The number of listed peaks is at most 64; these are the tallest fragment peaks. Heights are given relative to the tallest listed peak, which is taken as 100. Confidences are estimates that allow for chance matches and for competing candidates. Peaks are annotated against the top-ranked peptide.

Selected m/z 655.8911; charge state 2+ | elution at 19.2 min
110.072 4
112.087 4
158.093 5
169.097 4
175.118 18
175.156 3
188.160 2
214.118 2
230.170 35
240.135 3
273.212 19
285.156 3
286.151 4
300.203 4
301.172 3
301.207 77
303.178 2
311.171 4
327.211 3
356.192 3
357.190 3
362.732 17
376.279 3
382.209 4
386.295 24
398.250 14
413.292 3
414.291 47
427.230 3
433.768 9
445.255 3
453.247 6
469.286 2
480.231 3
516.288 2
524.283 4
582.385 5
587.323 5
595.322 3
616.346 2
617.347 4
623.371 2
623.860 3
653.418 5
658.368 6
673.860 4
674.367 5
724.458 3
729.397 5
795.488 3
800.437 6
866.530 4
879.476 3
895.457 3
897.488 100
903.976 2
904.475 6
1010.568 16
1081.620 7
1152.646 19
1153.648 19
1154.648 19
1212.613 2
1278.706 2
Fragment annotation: 175.118 [y1 +R]; 303.178 [y3 +AG]; 445.255 [y5 +AA]; 516.288 [y6 +A]; 587.323 [y7 +A]; 658.368 [y8 +A]; 729.397 [y9 +A]; 800.437 [y10 +A]; 897.488 [y11 +P]; 1010.568 [y12 +I]; 301.207 [b1 +(tmt)-A]; 414.291 [b2 +I]; 582.385 [b4 +PA]; 653.418 [b5 +A]; 724.458 [b6 +A]; 795.488 [b7 +A]; 866.530 [b8 +A]; 158.093 [y1-NH3]; 286.151 [y3-NH3]; 357.190 [y4-NH3]; 273.212 [a1]; 386.295 [a2]; 169.097 [int(PA)]; 214.118 [int(AAA)]; 240.135 [int(PAA)]; 285.156 [int(AAAA)]; 311.171 [int(PAAA)]; 382.209 [int(PAAAA)]; 453.247 [int(PAAAAA)]; 112.087 [immonium R-NH3]; 230.170 [cleaved tag]
Candidates: {"(tmt)-AIPAAAAAAAAGR": "near certain, 99%"}
Calculated mass: 1309.7669 Da; Matched intensity: 70%; Backbone bonds with an ion: 10 of 12; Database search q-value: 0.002; Neutral mass: 1309.768 Da

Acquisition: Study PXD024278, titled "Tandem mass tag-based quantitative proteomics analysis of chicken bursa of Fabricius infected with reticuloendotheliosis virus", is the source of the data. Material from Gallus gallus was analysed. Conditions of this sample: strain: specific-pathogen-free chicken; material: bursa of Fabricius; fraction: 5. Proteins were digested with trypsin. Tandem mass spectra were obtained on Q Exactive Plus by means of HCD fragmentation.